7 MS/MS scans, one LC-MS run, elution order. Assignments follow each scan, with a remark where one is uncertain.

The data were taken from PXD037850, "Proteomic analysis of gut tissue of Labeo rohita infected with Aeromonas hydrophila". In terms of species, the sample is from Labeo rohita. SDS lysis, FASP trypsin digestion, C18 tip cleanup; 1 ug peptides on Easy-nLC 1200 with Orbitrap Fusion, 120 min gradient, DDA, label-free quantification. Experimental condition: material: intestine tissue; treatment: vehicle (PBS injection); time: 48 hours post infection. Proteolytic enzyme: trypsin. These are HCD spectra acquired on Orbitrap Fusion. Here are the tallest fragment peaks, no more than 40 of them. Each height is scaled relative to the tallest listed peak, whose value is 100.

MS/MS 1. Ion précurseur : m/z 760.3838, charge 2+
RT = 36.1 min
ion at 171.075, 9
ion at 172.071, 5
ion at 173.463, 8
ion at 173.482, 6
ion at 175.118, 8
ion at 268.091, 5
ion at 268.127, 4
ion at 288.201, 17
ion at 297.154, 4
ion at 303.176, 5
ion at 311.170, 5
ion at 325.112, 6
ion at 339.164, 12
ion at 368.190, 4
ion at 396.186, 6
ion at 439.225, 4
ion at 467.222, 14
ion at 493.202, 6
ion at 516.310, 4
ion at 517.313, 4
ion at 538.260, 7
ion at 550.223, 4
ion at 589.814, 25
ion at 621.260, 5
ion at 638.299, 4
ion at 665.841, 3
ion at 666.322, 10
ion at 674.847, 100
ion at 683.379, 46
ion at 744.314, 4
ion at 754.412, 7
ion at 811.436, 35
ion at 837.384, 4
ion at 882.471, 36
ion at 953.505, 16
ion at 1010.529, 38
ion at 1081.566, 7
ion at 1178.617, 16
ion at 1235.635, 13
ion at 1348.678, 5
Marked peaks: 175.118 [y_1], 303.176 [y_3], 683.379 [y_7], 754.412 [y_8], 811.436 [y_9], 882.471 [y_10], 953.505 [y_11], 1010.529 [y_12], 1081.566 [y_13], 1178.617 [y_14], 589.814 [y_14++], 1235.635 [y_15], 1348.678 [y_16], 674.847 [y_16++], 172.071 [b_2], 837.384 [b_11], 268.091 [b_3-NH3], 325.112 [b_4-NH3], 493.202 [b_6-NH3], 550.223 [b_7-NH3], 621.260 [b_8-NH3], 171.075 [int. P[Oxidation]G], 268.127 [int. P[Oxidation]GP], 297.154 [int. PAGA], 339.164 [int. P[Oxidation]GPA], 368.190 [int. PAGAA], 396.186 [int. P[Oxidation]GPAG], 467.222 [int. P[Oxidation]GPAGA]
Peptide matches:
1) GNP[Oxidation]GPAGAAGAP[Oxidation]GPIGAR 70%

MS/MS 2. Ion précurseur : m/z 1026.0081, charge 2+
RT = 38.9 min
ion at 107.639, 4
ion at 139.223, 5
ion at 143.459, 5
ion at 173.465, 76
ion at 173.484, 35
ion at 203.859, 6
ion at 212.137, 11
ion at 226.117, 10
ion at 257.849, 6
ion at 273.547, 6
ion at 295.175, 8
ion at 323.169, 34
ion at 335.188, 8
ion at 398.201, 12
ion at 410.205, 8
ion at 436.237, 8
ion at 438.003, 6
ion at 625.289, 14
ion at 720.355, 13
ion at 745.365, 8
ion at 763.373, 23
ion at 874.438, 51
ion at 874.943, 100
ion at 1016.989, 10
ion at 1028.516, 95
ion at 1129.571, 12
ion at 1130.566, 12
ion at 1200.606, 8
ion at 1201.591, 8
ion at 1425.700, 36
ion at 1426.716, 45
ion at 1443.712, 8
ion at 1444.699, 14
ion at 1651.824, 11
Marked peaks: 335.188 [y_3], 436.237 [y_4], 763.373 [y_7], 1028.516 [y_10], 1129.571 [y_11], 1200.606 [y_12], 1425.700 [y_14], 874.438 [y_17++], 625.289 [b_6], 745.365 [y_7-H2O], 1016.989 [parent-NH3++], 323.169 [int. PPQ], 398.201 [int. PQAT], 874.943 [y_17++ 13C], 1130.566 [y_11 13C]
Peptide matches:
1) QSSPPQPQATPPAPTETTSK isolated at M+1 90%
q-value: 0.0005 | Species: Labeo rohita

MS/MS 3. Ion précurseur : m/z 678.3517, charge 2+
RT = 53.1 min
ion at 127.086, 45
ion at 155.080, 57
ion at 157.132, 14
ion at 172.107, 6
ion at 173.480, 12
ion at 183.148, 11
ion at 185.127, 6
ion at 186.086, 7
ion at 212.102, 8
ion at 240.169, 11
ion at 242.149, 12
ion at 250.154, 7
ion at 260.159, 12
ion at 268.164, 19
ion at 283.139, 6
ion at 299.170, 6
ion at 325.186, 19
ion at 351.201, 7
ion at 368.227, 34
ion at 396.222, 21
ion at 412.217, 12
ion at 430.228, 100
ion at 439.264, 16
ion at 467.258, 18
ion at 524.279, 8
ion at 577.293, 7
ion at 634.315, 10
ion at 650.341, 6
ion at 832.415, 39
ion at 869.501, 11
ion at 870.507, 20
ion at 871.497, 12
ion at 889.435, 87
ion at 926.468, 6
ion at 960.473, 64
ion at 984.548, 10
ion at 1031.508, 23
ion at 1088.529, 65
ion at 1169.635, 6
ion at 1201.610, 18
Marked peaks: 260.159 [y_2], 430.228 [y_4], 577.293 [y_5], 634.315 [y_6], 832.415 [y_8], 889.435 [y_9], 960.473 [y_10], 1031.508 [y_11], 1088.529 [y_12], 1201.610 [y_13], 155.080 [b_2], 268.164 [b_3], 325.186 [b_4], 396.222 [b_5], 467.258 [b_6], 524.279 [b_7], 926.468 [b_11], 242.149 [y_2-H2O], 299.170 [y_3-H2O], 412.217 [y_4-H2O], 250.154 [b_3-H2O], 127.086 [a_2], 240.169 [a_3], 368.227 [a_5], 439.264 [a_6]
Peptide matches:
1) GPLGAAGPTGFP[Oxidation]GP[Oxidation]K 75%

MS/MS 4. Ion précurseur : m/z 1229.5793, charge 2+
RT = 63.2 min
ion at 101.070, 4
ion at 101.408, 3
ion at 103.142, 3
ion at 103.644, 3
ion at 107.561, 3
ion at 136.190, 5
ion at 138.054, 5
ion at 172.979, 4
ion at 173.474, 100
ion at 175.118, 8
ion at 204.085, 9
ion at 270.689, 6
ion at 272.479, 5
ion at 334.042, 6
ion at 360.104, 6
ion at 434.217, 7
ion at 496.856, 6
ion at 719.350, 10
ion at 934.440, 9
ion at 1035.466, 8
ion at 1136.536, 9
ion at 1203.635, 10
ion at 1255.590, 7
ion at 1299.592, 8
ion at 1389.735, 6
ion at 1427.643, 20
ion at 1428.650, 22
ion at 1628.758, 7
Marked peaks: 175.118 [y_1], 434.217 [y_3], 719.350 [y_6], 934.440 [y_8], 1136.536 [y_10], 1299.592 [y_11], 1427.643 [y_13], 101.070 [imm Q], 1428.650 [y_13 13C]
Peptide matches:
1) ILQSC[Carbamidomethyl]GGNSIGAYTTSQGIDC[Carbamidomethyl]VR isolated at M+1 90%
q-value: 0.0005 | Species: Labeo rohita

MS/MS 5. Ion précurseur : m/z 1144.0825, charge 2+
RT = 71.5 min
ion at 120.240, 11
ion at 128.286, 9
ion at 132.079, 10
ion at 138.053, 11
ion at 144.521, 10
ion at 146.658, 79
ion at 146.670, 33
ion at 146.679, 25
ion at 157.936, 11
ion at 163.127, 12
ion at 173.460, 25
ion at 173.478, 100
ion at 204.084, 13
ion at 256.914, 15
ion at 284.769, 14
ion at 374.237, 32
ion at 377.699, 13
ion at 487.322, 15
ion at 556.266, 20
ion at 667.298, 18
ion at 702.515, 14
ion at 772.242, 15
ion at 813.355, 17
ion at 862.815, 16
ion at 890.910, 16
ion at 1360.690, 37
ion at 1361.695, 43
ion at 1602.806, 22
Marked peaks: 374.237 [y_3], 487.322 [y_4], 1360.690 [y_12], 1602.806 [y_14], 556.266 [b_5], 813.355 [b_7], 667.298 [b_6-NH3], 1361.695 [y_12 13C]
Peptide matches:
1) EAQNLQEISSDTQQQVLNIK isolated at M+1 90%
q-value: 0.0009

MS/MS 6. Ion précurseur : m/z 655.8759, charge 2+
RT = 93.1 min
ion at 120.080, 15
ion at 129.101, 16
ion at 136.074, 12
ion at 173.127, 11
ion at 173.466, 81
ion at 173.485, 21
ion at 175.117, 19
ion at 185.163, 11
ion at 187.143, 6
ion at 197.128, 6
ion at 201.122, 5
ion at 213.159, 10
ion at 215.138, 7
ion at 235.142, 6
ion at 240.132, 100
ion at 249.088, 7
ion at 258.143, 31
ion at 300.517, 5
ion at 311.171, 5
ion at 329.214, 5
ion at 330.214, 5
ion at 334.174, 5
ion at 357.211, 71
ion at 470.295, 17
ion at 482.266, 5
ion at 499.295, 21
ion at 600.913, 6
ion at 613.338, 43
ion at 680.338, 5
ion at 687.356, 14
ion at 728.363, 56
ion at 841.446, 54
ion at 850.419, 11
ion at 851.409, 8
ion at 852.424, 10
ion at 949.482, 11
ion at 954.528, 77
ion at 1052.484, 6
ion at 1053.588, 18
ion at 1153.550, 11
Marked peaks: 175.117 [y_1], 499.295 [y_4], 613.338 [y_5], 728.363 [y_6], 841.446 [y_7], 954.528 [y_8], 1053.588 [y_9], 258.143 [b_2], 357.211 [b_3], 470.295 [b_4], 482.266 [y_4-NH3], 240.132 [b_2-H2O], 329.214 [a_3], 185.163 [int. LV-CO], 213.159 [int. LV]
Peptide matches:
1) [Carbamyl]-TLVLLDNPNIR 90%
Mass error: +1.4 ppm | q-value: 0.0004

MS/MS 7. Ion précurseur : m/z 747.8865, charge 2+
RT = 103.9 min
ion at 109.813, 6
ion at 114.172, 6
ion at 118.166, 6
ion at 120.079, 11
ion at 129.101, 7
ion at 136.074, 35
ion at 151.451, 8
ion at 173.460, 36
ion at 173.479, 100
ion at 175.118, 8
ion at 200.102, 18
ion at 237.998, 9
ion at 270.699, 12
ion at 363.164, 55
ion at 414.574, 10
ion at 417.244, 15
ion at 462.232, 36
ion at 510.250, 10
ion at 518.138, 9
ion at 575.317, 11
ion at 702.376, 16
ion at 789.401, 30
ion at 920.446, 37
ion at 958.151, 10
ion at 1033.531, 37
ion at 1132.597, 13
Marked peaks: 175.118 [y_1], 417.244 [y_3], 702.376 [y_6], 789.401 [y_7], 920.446 [y_8], 1033.531 [y_9], 1132.597 [y_10], 200.102 [b_2], 363.164 [b_3], 462.232 [b_4], 575.317 [b_5], 136.074 [imm Y]
Peptide matches:
1) [Carbamyl]-GVYVLMSGLDLER 90%
Mass error: +2.4 ppm | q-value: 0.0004